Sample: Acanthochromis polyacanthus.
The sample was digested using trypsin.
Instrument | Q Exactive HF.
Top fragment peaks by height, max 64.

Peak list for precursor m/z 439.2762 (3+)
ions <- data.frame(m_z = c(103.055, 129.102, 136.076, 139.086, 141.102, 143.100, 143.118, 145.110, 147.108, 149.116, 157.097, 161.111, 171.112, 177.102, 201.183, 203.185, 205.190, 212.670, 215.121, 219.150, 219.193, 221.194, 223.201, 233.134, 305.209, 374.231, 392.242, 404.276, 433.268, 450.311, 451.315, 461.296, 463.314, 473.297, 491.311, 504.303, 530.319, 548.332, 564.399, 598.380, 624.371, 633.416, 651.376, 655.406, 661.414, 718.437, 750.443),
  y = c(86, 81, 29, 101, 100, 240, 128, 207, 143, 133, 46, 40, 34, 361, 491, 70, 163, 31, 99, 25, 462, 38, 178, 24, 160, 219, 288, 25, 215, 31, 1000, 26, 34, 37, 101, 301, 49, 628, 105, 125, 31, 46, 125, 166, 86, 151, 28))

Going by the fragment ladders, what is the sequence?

The precursor, m/z 439.2762 with charge state 3+, has neutral mass 1314.807 Da.

Start at 19.018 (water plus a proton) and follow the y series from the C-terminus:
y1 451.315: +432.297 = K(+304.21)
y2 598.380: +147.065 = F
y3 655.406: +57.026 = G
Final y -> MH+: 660.41 = a stretch of undetermined residues

b series | from N-terminus | start H+ (1.007):
b1 392.242: +391.235 = S with the terminal +304.21
b2 491.311: +99.069 = V
b3 548.332: +57.021 = G
b4 661.414: +113.082 = L/I
b5 718.437: +57.023 = G
Step from the final b ion to the whole peptide (MH+ - H2O): 579.37 = perhaps F + K(+304.21) (order unknown)

matched_peptide = (itraq8)-SVGLGFK(itraq8); calculated_mass = 1314.812 Da. The steps do not tell L from I, so the letters chosen there are not shown by the ladders.

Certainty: confident
Identified fragments:
* 451.32 = y1
* 598.38 = y2
* 655.41 = y3
* 392.24 = b1
* 491.31 = b2
* 548.33 = b3
* 661.41 = b4
* 718.44 = b5
* 473.30 = b2-H2O
* 530.32 = b3-H2O
* 463.31 = a2
* 633.42 = a4
* 433.27 = p-H2O^3
* 305.21 = intact tag